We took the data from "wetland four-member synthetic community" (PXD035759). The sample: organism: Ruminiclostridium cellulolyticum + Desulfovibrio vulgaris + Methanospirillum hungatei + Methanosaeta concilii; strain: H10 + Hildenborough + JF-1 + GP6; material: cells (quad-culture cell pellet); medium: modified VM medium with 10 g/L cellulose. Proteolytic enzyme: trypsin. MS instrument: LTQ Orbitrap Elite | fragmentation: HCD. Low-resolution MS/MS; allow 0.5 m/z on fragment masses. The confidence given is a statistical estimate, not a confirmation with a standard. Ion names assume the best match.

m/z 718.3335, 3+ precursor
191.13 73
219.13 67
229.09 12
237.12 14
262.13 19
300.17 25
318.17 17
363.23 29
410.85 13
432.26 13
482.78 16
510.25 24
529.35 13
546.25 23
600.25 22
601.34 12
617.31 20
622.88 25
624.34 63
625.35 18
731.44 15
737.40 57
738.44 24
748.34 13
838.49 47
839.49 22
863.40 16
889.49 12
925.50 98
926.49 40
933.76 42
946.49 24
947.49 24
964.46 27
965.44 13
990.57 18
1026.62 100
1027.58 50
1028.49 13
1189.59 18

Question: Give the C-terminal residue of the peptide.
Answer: That is lysine (K).

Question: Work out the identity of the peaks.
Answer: y2 (262.13); y3 (363.23); y4 (510.25); y5 (624.34); y6 (737.40); y7 (838.49); y8 (925.50); y9 (1026.62); y10 (1189.59); b2 (219.13); b3 (318.17); b4 (432.26); b5 (546.25); b6 (617.31); b7 (748.34); b8 (863.40); b9 (964.46); b9++ (482.78); b17++ (946.49); b3-H2O (300.17); b5-NH3 (529.35); b6-NH3 (600.25); a2 (191.13); y5 M+1 (625.35); y6 M+1 (738.44); y7 M+1 (839.49); y8 M+1 (926.49); b9 M+1 (965.44); y9 M+1 (1027.58)

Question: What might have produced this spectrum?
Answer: AFVNNAMDTYTSTLNFTDK, secure, 99%

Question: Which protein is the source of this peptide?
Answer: SLH domain-containing protein (Ccel_3398, B8I1Q1, Ruminiclostridium cellulolyticum), residues 628 to 646.

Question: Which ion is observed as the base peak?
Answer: The peak at m/z 1026.62 is the ion y9, which here means the last 9 residues (TSTLNFTDK), charge 1+.